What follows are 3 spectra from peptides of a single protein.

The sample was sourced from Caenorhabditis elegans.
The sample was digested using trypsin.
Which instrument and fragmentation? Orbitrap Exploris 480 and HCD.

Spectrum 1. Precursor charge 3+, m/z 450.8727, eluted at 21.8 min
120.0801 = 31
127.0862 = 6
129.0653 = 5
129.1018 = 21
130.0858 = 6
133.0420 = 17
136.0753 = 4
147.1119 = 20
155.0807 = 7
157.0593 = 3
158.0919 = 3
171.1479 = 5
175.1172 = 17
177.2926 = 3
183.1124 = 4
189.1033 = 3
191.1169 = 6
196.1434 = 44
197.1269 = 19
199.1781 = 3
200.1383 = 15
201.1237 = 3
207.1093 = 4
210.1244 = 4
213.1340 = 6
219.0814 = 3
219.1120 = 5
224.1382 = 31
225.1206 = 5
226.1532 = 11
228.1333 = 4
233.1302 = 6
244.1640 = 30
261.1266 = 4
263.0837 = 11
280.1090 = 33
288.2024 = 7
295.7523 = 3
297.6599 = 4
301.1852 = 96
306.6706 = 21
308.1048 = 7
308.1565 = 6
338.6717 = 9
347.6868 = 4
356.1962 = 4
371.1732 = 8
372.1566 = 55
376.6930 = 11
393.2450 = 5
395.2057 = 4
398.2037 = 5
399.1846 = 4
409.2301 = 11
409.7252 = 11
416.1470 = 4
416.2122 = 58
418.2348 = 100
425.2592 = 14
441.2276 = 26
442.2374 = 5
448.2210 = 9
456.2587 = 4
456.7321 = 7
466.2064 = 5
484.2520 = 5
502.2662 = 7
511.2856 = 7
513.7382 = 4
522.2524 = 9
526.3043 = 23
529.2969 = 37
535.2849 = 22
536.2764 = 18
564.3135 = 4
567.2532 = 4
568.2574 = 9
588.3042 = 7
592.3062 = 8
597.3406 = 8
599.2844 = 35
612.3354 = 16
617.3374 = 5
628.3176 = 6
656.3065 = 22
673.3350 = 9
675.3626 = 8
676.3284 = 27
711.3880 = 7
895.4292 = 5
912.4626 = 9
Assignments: 175.1172: y1, 288.2024: y2, 425.2592: y3, 213.1340: y3²⁺, 526.3043: y4, 597.3406: y5, 711.3880: y6, 356.1962: y6²⁺, 912.4626: y8, 456.7321: y8²⁺, 522.2524: y9²⁺, 308.1048: b2, 158.0919: y1-NH3, 347.6868: y6-NH3²⁺, 895.4292: y8-NH3, 448.2210: y8-NH3²⁺, 513.7382: y9-NH3²⁺, 133.0420: a1, 280.1090: a2, 120.0801: immonium F
Shortlist:
1. C[Carbamidomethyl]FMSNNATHLR [confident]

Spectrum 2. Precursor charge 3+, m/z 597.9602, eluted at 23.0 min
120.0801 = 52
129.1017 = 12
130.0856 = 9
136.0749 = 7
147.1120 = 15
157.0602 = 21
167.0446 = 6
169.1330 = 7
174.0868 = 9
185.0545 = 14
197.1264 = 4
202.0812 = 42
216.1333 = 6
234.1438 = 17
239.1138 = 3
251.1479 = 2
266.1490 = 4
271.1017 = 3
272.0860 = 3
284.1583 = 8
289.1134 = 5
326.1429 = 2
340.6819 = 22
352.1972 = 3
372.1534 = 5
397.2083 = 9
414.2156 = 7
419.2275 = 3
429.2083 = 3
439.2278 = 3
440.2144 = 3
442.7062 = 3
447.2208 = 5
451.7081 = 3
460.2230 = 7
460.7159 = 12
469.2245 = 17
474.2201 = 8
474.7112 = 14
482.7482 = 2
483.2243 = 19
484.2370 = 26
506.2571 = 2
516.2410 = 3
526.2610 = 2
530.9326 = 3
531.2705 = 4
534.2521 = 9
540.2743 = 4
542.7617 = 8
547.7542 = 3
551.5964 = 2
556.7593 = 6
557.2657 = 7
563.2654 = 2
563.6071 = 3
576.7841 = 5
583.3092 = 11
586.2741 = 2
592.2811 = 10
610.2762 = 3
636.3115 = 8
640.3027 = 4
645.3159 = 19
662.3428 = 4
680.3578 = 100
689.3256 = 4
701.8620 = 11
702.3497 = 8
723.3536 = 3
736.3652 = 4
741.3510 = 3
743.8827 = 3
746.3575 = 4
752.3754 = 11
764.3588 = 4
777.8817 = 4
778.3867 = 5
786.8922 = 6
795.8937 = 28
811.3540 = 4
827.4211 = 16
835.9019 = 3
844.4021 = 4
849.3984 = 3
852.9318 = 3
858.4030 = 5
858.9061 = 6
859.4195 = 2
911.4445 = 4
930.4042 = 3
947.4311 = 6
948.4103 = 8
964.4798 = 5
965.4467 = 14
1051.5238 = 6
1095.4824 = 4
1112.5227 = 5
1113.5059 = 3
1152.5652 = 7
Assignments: 147.1120: y1, 234.1438: y2, 397.2083: y3, 484.2370: y4, 583.3092: y5, 680.3578: y6, 340.6819: y6²⁺, 827.4211: y7, 414.2156: y7²⁺, 964.4798: y8, 482.7482: y8²⁺, 1051.5238: y9, 526.2610: y9²⁺, 1152.5652: y10, 576.7841: y10²⁺, 645.3159: y11²⁺, 701.8620: y12²⁺, 752.3754: y13²⁺, 795.8937: y14²⁺, 530.9326: y14³⁺, 852.9318: y15²⁺, 202.0812: b2, 289.1134: b3, 640.3027: b6, 741.3510: b7, 965.4467: b9, 483.2243: b9²⁺, 1112.5227: b10, 556.7593: b10²⁺, 129.1017: y1-H2O, 130.0856: y1-NH3, 216.1333: y2-H2O, 662.3428: y6-H2O, 636.3115: y11-H2O²⁺, 743.8827: y13-NH3²⁺, 786.8922: y14-H2O²⁺, 844.4021: y15-NH3²⁺, 185.0545: b2-NH3, 271.1017: b3-H2O, 272.0860: b3-NH3, 372.1534: b4-H2O, 723.3536: b7-H2O, 811.3540: b8-NH3, 947.4311: b9-H2O, 948.4103: b9-NH3, 474.2201: b9-H2O²⁺, 474.7112: b9-NH3²⁺, 1095.4824: b10-NH3, 547.7542: b10-H2O²⁺, 689.3256: b13-H2O²⁺, 174.0868: a2, 592.2811: prec-NH3³⁺, 169.1330: internal PV-CO, 197.1264: internal PV, 239.1138: internal HT, 251.1479: internal LH, 266.1490: internal PVS-H2O, 284.1583: internal PVS, 326.1429: internal HTS, 352.1972: internal TLH, 439.2278: internal STLH, 447.2208: internal PVSY, 534.2521: internal PVSYS, 120.0801: immonium F, 136.0749: immonium Y, 531.2705: y14³⁺ 13C, 557.2657: b10²⁺ 13C
Shortlist:
1. SNSTLHTSHFPVSYSK [confident]

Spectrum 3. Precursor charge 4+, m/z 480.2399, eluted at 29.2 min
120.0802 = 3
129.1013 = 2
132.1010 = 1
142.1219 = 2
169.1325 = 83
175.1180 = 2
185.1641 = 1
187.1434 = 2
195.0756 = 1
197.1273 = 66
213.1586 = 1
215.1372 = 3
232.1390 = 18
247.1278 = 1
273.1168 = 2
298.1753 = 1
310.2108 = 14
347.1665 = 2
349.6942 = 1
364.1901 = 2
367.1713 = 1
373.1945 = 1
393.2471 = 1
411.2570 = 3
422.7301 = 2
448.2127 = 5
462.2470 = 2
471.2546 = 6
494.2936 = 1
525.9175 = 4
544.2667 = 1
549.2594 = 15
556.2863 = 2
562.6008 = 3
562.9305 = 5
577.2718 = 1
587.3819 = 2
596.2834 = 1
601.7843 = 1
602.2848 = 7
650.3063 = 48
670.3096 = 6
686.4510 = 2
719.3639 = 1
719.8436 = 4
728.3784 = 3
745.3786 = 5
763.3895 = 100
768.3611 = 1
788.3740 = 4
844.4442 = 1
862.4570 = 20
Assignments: 175.1180: y1, 556.2863: y4, 768.3611: y6, 544.2667: y8²⁺, 601.7843: y9²⁺, 670.3096: y10²⁺, 719.8436: y11²⁺, 788.3740: y12²⁺, 525.9175: y12³⁺, 602.2848: y14³⁺, 215.1372: b2, 197.1273: b2-H2O, 462.2470: b4-H2O, 187.1434: a2, 367.1713: internal TQH, 120.0802: immonium F
Shortlist:
1. LTQHVHDRYPDFSFR [confident]

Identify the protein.
glutamine--fructose-6-phosphate transaminase (isomerizing) (gfat-2, Q19699).

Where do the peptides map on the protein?
LTQHVHDRYPDFSFR (154-168), SNSTLHTSHFPVSYSK (210-225), CFMSNNATHLR (228-238).

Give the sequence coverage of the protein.
Sequence coverage is 6% (42 of 710 residues).